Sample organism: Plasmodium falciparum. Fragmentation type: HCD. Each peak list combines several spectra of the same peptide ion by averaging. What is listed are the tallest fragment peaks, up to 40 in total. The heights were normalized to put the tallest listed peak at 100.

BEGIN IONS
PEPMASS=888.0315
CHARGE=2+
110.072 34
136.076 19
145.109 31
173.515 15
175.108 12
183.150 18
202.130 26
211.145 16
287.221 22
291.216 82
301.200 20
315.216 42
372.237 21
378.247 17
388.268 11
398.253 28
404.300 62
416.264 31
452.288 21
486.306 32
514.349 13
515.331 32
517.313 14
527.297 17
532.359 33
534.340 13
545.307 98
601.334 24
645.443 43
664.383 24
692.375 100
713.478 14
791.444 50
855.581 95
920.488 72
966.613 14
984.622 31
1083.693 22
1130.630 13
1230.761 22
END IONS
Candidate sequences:
  [+144.1021]-GLTEFVEPIIQIK[+144.1021]	very high
Mods: an iTRAQ 4-plex tag on the N-terminus and an iTRAQ 4-plex tag on K13 | Chemical formula: C78[13C]6H139N17[15N]2O22 | Matched intensity: 83% | Bond coverage: 11 of 12
Fragment ions:
tag ion 145.109
internal PI-CO 183.150
b1 202.130
internal PI 211.145
a2 287.221
y1 291.216
b2 315.216
a3 388.268
b3-H2O 398.253
y2 404.300
b3 416.264
internal PIIQ 452.288
y3-H2O 514.349
y3-NH3 515.331
a4 517.313
b4-H2O 527.297
y3 532.359
b4 545.307
y4 645.443
a5 664.383
b5 692.375
b6 791.444
y6 855.581
b7 920.488
y7-H2O 966.613
y7 984.622
y8 1083.693
b9 1130.630
y9 1230.761